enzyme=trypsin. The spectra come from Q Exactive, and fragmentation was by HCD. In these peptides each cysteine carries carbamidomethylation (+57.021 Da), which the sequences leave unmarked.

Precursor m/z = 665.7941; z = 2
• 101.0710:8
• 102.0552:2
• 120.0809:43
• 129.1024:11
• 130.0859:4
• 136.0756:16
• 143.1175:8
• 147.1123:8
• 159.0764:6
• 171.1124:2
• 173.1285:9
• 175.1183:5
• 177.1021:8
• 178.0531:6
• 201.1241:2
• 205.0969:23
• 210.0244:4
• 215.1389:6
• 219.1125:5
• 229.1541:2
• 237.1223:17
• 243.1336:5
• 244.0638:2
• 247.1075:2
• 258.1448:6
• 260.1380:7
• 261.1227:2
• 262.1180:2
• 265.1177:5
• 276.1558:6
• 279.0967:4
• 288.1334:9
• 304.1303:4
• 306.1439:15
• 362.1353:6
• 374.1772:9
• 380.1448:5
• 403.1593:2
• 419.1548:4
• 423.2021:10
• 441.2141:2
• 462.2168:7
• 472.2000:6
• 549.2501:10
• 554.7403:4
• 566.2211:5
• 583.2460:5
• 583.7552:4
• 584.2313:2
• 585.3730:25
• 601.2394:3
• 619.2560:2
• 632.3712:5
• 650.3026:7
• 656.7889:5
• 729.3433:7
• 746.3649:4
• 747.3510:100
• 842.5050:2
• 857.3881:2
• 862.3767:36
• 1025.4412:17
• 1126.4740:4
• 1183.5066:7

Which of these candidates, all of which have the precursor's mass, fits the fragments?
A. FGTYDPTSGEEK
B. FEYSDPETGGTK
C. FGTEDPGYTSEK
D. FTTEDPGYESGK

Answer: A

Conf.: secure, 99%
Assigned peaks: 102.0552 is E immonium, 120.0809 is F immonium, 129.1024 is y1-H2O, 130.0859 is y1-NH3, 136.0756 is Y immonium, 147.1123 is y1, 159.0764 is GT internal, 177.1021 is a2, 205.0969 is b2, 237.1223 is TY-CO internal, 247.1075 is TY-H2O internal, 258.1448 is y2-H2O, 265.1177 is TY internal, 276.1558 is y2, 279.0967 is YD internal, 288.1334 is b3-H2O, 306.1439 is b3, 362.1353 is TYD-H2O internal, 374.1772 is y7 2+, 380.1448 is TYD internal, 462.2168 is y4, 472.2000 is PTSGE internal, 549.2501 is y5, 554.7403 is y10-H2O 2+, 566.2211 is b5-H2O, 583.2460 is y11-H2O 2+, 584.2313 is b5, 650.3026 is y6, 656.7889 is precursor-H2O 2+, 729.3433 is y7-H2O, 747.3510 is y7, 862.3767 is y8, 1025.4412 is y9, 1126.4740 is y10, 1183.5066 is y11